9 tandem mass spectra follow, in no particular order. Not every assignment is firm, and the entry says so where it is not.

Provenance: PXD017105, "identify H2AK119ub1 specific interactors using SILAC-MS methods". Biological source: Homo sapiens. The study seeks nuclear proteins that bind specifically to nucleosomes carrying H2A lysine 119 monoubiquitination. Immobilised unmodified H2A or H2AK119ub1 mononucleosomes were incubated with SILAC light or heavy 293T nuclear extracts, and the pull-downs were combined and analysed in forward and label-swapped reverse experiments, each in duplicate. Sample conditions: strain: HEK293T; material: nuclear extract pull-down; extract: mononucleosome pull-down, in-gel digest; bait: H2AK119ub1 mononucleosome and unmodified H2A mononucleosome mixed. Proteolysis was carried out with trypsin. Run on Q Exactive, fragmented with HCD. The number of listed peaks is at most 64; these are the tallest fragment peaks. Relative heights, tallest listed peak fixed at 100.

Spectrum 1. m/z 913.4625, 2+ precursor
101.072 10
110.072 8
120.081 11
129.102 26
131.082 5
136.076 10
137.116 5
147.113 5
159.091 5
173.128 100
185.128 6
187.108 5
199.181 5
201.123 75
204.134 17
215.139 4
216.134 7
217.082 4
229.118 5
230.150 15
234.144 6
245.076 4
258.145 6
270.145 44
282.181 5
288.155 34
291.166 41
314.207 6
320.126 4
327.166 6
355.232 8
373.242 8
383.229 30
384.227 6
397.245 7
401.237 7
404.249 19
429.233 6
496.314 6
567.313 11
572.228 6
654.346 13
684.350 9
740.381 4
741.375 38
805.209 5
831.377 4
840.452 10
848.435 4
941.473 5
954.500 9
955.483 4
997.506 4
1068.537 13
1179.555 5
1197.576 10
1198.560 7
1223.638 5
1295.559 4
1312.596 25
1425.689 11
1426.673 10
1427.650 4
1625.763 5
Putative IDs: no peptide assigned

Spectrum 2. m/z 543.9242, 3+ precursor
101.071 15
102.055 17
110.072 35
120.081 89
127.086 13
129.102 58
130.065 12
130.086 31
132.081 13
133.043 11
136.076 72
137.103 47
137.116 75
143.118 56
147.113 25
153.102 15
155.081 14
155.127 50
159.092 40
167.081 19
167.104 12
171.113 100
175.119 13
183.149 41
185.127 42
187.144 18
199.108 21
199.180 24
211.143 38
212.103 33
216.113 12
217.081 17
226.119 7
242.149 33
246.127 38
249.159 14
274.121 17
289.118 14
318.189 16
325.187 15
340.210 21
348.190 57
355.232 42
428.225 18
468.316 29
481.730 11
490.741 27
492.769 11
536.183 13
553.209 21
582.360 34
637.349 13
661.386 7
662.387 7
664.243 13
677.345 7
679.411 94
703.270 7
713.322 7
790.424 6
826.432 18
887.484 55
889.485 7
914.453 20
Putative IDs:
1) C(+57.02)LM(+15.99)DQATDPNILGR(+10.01), 99%
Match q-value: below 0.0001; Protein match: DNA-dependent protein kinase catalytic subunit (PRKDC, P78527); Protein positions: 4106-4119
Peak assignments: 185.127 (y1), 242.149 (y2), 355.232 (y3), 468.316 (y4), 582.360 (y5), 679.411 (y6), 340.210 (y6(2+)), 274.121 (b2), 536.183 (b4), 664.243 (b5), 662.387 (y6-17), 133.043 (a1), 246.127 (a2), 325.187 (internal-PNI), 101.071 (imm Q)

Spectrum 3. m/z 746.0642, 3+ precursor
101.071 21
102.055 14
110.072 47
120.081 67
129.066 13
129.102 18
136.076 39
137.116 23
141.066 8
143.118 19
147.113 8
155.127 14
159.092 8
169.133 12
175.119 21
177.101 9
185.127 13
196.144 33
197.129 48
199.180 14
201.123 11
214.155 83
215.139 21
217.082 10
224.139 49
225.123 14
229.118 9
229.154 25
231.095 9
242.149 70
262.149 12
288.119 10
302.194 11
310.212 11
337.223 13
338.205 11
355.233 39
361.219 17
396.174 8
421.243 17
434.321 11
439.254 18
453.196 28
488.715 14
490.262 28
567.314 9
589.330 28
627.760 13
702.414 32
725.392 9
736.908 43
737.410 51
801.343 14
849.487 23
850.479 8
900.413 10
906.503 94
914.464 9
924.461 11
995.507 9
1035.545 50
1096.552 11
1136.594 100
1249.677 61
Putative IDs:
1) TDVK(+8.01)DFVTLLTANTC(+57.02)DIR(+10.01)K(+8.01), 60%
Peak assignments: 155.127 (y1), 434.321 (y3), 924.461 (y7), 995.507 (y8), 1096.552 (y9), 217.082 (b2), 914.464 (b8), 137.116 (y1-18), 120.081 (imm F)

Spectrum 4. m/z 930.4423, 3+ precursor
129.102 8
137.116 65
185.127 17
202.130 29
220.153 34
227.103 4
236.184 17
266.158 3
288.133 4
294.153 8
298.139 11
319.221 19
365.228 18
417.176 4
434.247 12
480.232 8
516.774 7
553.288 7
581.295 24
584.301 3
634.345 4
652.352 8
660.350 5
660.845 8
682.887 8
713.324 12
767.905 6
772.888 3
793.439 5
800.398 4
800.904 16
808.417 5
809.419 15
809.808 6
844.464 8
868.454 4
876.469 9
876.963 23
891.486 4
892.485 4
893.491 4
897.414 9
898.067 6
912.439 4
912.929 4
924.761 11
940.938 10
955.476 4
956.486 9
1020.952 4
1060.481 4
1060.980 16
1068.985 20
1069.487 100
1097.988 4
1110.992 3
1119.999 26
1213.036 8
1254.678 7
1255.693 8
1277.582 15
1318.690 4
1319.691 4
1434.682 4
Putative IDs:
1) VK(+8.01)EWTPC(+57.02)GPHQGQDEGR(+10.01)GPAPGSGTR(+10.01), 90%
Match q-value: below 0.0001; Protein match: Sterile alpha motif domain-containing protein 1 (SAMD1, Q6SPF0); Protein positions: 377-402
Peak assignments: 185.127 (y1), 584.301 (y6), 809.419 (y9), 516.774 (y11(2+)), 581.295 (y12(2+)), 912.439 (y18(2+)), 940.938 (y19(2+)), 1020.952 (y20(2+)), 1069.487 (y21(2+)), 1119.999 (y22(2+)), 1213.036 (y23(2+)), 1277.582 (y24(2+)), 897.414 (y25(3+)), 236.184 (b2), 365.228 (b3), 652.352 (b5), 1060.481 (y21-18(2+)), 1060.980 (y21-17(2+)), 1110.992 (y22-18(2+)), 634.345 (b5-18), 924.761 (parent-17(3+)), 266.158 (internal-K(+8.01)E), 288.133 (internal-WT), 417.176 (internal-EWT), 553.288 (internal-K(+8.01)EWT)

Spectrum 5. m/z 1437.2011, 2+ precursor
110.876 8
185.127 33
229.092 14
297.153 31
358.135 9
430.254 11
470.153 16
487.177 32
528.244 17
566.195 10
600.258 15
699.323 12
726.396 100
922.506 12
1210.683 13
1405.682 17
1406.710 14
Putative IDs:
1) NNEELVVSASC(+57.02)K(+8.01)EPEQEPVPAQFQK(+8.01), 90%
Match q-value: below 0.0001; Protein match: Zinc finger protein 512 (ZNF512, Q96ME7); Protein positions: 530-554
Peak assignments: 430.254 (y3), 726.396 (y6), 922.506 (y8), 229.092 (b2), 358.135 (b3), 487.177 (b4), 600.258 (b5), 699.323 (b6), 470.153 (b4-17), 297.153 (internal-PAQ)

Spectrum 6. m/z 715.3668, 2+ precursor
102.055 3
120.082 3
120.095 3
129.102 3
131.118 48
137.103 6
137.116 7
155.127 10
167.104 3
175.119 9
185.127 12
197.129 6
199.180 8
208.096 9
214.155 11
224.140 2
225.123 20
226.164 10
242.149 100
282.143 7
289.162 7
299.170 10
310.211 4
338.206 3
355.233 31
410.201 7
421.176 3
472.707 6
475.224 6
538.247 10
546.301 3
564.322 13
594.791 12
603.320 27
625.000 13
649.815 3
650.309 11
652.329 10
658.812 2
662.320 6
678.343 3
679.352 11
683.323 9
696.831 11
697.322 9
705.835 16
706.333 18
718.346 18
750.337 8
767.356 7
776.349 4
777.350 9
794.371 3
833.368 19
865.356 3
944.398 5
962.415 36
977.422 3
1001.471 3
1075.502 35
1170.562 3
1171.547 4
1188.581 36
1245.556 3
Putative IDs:
1) LQLLEDDKE(+57.02)NR, 70%
Peak assignments: 175.119 (y1), 289.162 (y2), 475.224 (y3), 603.320 (y4), 718.346 (y5), 833.368 (y6), 962.415 (y7), 1075.502 (y8), 538.247 (y8(2+)), 1188.581 (y9), 594.791 (y9(2+)), 242.149 (b2), 355.233 (b3), 944.398 (y7-18), 472.707 (y7-18(2+)), 1170.562 (y9-18), 1171.547 (y9-17), 649.815 (y10-18(2+)), 650.309 (y10-17(2+)), 224.140 (b2-18), 225.123 (b2-17), 338.206 (b3-17), 214.155 (a2), 102.055 (imm E)

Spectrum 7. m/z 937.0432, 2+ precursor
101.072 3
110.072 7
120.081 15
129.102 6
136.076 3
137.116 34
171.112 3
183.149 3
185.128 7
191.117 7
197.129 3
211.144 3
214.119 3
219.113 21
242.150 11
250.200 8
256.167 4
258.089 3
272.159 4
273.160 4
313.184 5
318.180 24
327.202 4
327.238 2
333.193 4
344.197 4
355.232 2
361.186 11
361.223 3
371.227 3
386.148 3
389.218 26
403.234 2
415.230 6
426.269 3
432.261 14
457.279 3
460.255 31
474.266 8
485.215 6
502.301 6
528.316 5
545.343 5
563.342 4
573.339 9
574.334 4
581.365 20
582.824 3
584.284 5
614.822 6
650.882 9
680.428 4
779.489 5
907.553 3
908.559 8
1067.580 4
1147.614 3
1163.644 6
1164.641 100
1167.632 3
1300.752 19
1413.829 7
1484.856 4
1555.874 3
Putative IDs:
1) AFVAALK(+8.01)PC(+57.02)QVVPIVSR(+10.01), 99%
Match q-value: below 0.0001; Protein match: 5' exonuclease Apollo (DCLRE1B, Q9H816); Protein positions: 284-300
Peak assignments: 185.128 (y1), 272.159 (y2), 371.227 (y3), 581.365 (y5), 680.428 (y6), 779.489 (y7), 907.553 (y8), 1067.580 (y9), 1164.641 (y10), 582.824 (y10(2+)), 1300.752 (y11), 650.882 (y11(2+)), 1413.829 (y12), 1484.856 (y13), 219.113 (b2), 318.180 (b3), 389.218 (b4), 460.255 (b5), 573.339 (b6), 1147.614 (y10-17), 191.117 (a2), 361.223 (a4), 432.261 (a5), 545.343 (a6), 171.112 (internal-VA), 183.149 (internal-PI-28), 197.129 (internal-VP), 211.144 (internal-PI), 242.150 (internal-VAA), 250.200 (internal-LK(+8.01)), 256.167 (internal-AAL), 258.089 (internal-PC(+57.02)), 327.202 (internal-QVV), 355.232 (internal-VAAL), 386.148 (internal-PC(+57.02)Q), 485.215 (internal-PC(+57.02)QV), 584.284 (internal-PC(+57.02)QVV), 101.072 (imm Q), 120.081 (imm F)

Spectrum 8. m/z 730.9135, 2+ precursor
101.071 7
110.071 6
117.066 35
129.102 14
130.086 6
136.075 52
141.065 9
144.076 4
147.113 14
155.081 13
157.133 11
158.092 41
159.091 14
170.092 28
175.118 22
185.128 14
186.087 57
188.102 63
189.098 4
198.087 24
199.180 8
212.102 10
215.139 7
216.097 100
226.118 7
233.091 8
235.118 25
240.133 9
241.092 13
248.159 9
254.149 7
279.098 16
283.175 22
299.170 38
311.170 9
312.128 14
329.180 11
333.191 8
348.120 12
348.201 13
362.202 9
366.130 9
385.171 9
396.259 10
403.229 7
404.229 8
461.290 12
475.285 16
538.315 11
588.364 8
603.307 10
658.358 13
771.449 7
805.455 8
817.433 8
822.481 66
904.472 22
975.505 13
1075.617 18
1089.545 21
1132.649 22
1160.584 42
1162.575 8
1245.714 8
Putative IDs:
1) (+57.02)-SALGPGVPHIINTK, 55%
Peak assignments: 147.113 (y1), 248.159 (y2), 362.202 (y3), 475.285 (y4), 588.364 (y5), 822.481 (y7), 1075.617 (y10), 538.315 (y10(2+)), 1132.649 (y11), 1245.714 (y12), 216.097 (b2), 329.180 (b3), 129.102 (y1-18), 130.086 (y1-17), 805.455 (y7-17), 403.229 (y7-17(2+)), 198.087 (b2-18), 311.170 (b3-18), 117.066 (a1), 188.102 (a2), 212.102 (internal-GPG), 254.149 (internal-PGV), 348.201 (internal-PHI), 110.071 (imm H)

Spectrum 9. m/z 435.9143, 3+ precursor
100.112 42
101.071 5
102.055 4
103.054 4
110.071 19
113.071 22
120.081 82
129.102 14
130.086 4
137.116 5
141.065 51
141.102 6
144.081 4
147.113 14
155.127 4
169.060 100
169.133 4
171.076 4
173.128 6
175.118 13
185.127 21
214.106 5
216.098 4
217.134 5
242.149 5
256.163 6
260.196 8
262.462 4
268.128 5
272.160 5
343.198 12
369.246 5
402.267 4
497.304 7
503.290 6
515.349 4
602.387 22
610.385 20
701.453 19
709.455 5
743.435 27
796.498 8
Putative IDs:
1) FPAGHSVIQLAR(+10.01), 95%
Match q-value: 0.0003; Protein match: Chromobox protein homolog 8 (CBX8, Q9HC52); Protein positions: 241-252
Peak assignments: 185.127 (y1), 256.163 (y2), 369.246 (y3), 497.304 (y4), 610.385 (y5), 709.455 (y6), 217.134 (a2), 101.071 (imm Q), 110.071 (imm H), 120.081 (imm F)